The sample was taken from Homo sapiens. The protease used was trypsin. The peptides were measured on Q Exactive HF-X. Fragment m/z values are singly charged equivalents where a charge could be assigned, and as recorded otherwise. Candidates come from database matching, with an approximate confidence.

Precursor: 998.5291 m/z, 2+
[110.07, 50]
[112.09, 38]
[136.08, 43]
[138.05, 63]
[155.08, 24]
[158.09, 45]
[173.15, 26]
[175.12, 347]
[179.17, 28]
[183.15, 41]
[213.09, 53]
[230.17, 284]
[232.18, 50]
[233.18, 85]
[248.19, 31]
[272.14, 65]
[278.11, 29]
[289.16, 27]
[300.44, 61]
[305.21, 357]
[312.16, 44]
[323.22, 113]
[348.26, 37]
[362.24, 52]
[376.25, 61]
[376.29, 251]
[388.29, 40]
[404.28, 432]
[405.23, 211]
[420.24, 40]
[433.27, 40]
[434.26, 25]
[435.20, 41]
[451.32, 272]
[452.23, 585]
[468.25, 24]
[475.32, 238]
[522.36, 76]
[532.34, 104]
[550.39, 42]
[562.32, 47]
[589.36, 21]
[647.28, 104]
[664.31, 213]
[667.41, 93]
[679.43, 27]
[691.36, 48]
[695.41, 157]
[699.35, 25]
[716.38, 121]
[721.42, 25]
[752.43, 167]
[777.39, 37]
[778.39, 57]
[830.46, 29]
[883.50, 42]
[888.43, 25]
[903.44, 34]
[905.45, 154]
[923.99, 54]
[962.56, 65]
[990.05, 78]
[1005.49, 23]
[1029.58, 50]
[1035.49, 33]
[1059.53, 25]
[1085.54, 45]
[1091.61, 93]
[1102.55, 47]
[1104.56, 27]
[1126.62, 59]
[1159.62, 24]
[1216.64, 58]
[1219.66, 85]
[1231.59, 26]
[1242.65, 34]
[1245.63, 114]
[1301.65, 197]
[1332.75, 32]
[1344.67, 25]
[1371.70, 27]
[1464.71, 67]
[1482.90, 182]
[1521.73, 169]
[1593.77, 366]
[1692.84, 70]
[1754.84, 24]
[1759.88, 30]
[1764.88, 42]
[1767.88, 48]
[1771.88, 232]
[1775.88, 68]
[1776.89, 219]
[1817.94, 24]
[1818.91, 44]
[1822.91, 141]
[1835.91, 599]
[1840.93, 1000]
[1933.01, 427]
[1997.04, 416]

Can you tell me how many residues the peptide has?
15 residues long.

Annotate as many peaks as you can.
175.12 = y1; 289.16 = y2; 452.23 = y3; 664.31 = y5; 777.39 = y6; 905.45 = y7; 1301.65 = y11; 1464.71 = y12; 1521.73 = y13; 404.28 = b1; 475.32 = b2; 532.34 = b3; 695.41 = b4; 752.43 = b5; 962.56 = b7; 1091.61 = b8; 1219.66 = b9; 1332.75 = b10; 158.09 = y1-NH3; 272.14 = y2-NH3; 435.20 = y3-NH3; 647.28 = y5-NH3; 888.43 = y7-NH3; 376.29 = a1; 667.41 = a4; 278.11 = internal GYG; 468.25 = internal PIEQ; 112.09 = imm(R-NH3); 136.08 = imm(Y); 305.21 = intact tag

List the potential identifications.
[TMTpro]-VAGYGPIEQLPDYNR
Confidence: 0.99

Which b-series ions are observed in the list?
b1, b2, b3, b4, b5, b7, b8, b9 and b10.

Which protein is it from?
Cytochrome b-c1 complex subunit 1, mitochondrial (UQCRC1, P31930), residues 456 to 470.

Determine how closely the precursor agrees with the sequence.
We calculate m/z 998.5266, so the error is +2.5 ppm.